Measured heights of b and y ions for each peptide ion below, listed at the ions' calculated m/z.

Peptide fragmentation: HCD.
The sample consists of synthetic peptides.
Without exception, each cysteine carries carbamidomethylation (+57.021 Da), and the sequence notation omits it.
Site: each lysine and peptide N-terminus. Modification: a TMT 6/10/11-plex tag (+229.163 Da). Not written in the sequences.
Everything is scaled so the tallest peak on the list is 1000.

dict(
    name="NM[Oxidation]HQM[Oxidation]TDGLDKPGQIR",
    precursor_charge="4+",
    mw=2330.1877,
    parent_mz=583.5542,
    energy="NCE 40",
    mz=[175.119,285.672,288.203,314.657,344.213,378.687,452.204,464.301,473.283,491.249,521.814,570.336,578.356,588.752,606.867,628.307,664.380,714.904,788.422,852.451,927.594,1042.621,1212.726],
    I=[250,20,40,100,270,160,20,1000,100,190,110,400,60,10,670,210,350,300,30,20,40,20,10],
    ion=["y1","y5²⁺","y2","b3²⁺","b1","b4²⁺","b5²⁺","y6²⁺","y4","b2","y7²⁺","y5","y8²⁺","b8²⁺","y9²⁺","b3","y10²⁺","y11²⁺","y12²⁺","y13²⁺","y6","y7","y9"]
)

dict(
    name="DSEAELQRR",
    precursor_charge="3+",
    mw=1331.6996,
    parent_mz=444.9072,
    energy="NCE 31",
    mz=[175.119,286.685,345.197,386.725,432.229,459.279,494.762,561.272,579.801,632.309,761.352,874.436,1002.494],
    I=[950,1000,220,860,230,80,680,940,370,600,760,70,100],
    ion=["y1","y4²⁺","b1","y6²⁺","b2","y3","y8²⁺","b3","b8²⁺","b4","b5","b6","b7"]
)

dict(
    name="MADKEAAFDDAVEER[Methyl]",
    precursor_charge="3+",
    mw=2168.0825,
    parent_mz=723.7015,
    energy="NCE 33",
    mz=[189.135,318.177,361.211,432.248,447.220,452.770,517.291,546.288,547.275,552.810,588.328,617.325,661.863,719.376,732.352,776.890,811.915,812.408,847.379,861.942,869.428,904.947,926.464,990.985,994.448,1065.485,1136.522,1265.564],
    I=[540,860,150,60,30,90,380,40,530,300,360,500,140,610,300,1000,670,960,80,300,80,190,570,210,100,80,80,30],
    ion=["y1","y2","b1","b2","y3","b4²⁺","b5²⁺","y4","b3","b6²⁺","b7²⁺","y5","b8²⁺","b9²⁺","y6","b10²⁺","y12²⁺","b11²⁺","y7","b12²⁺","y13²⁺","y14²⁺","b13²⁺","b14²⁺","y8","y9","y10","y11"]
)

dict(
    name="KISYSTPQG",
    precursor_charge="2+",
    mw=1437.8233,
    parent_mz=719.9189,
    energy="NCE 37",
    mz=[204.098,301.151,402.198,475.807,519.323,569.847,587.428,682.403,700.512,787.544,950.608,1037.640,1138.687],
    I=[300,1000,50,330,680,370,360,50,130,130,140,200,100],
    ion=["y2","y3","y4","b4²⁺","b5²⁺","b6²⁺","b1","b8²⁺","b2","b3","b4","b5","b6"]
)

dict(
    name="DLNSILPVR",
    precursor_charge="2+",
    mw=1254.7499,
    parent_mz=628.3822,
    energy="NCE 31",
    mz=[175.119,274.187,345.197,371.240,458.281,484.324,572.324,597.408,659.356,684.440,772.440,798.483,885.524,911.567,982.577,1081.646],
    I=[680,20,350,250,120,110,150,50,330,120,590,180,1000,430,70,240],
    ion=["y1","y2","b1","y3","b2","y4","b3","y5","b4","y6","b5","y7","b6","y8","b7","b8"]
)

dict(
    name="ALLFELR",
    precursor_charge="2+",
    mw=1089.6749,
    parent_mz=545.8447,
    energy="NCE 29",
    mz=[175.119,288.203,301.207,414.291,527.375,564.314,674.444,677.398,790.482,803.486,916.570],
    I=[230,1000,80,100,190,30,190,50,70,950,130],
    ion=["y1","y2","b1","b2","b3","y4","b4","y5","y6","b5","b6"]
)

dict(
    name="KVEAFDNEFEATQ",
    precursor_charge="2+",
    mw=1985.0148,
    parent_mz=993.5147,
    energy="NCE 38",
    mz=[147.076,248.124,319.161,574.839,587.428,631.861,686.497,696.382,769.916,815.539,834.438,869.956,886.576,1033.645,1148.672,1262.714,1391.757,1538.826],
    I=[490,430,30,1000,280,600,110,990,210,160,150,20,90,50,130,60,70,10],
    ion=["y1","y2","y3","b6²⁺","b1","b7²⁺","b2","b8²⁺","b9²⁺","b3","b10²⁺","b11²⁺","b4","b5","b6","b7","b8","b9"]
)